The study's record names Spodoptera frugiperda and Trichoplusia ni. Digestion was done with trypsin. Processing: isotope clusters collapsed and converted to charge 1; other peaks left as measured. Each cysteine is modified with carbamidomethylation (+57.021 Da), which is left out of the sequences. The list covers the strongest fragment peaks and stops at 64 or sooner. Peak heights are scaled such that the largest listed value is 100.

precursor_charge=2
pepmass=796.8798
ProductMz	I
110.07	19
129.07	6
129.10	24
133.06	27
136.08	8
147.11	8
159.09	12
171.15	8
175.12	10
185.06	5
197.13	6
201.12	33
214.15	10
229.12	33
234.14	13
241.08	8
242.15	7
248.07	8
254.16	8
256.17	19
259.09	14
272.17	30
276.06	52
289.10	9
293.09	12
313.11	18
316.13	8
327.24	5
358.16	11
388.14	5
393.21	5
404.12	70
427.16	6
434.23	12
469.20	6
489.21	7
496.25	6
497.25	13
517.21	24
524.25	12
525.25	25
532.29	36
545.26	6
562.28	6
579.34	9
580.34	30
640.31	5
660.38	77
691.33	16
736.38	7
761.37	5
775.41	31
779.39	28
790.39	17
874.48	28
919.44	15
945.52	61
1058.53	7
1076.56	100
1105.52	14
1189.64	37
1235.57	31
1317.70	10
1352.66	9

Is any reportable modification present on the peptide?
No modifications to list.

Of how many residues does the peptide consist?
Residue count: 13.

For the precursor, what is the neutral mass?
The m/z less the proton mass (1.00728), all multiplied by 2, is 1591.745 Da.

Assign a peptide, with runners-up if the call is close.
DCQIMAVDKPRPY (99%)

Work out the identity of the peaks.
y(9) at 1076.56, y(5) at 660.38, b(3) at 404.12, y(8) at 945.52, b(2) at 276.06, y(10) at 1189.64, y(4) at 532.29, y(6) at 775.41, y(7) at 874.48, b(4) at 517.21, y(11) at 1317.70, internal-QI-CO at 214.15, internal-CQ at 289.10, imm. Y at 136.08, internal-PR at 254.16, a(2) at 248.07, internal-QI at 242.15, a(4) at 489.21

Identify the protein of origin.
non-specific serine/threonine protein kinase (LOC118267370, A0A9R0D1W0, Spodoptera frugiperda), residues 61 to 73 (other genes whose proteins hold it: 1).

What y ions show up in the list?
y4, y5, y6, y7, y8, y9, y10 and y11.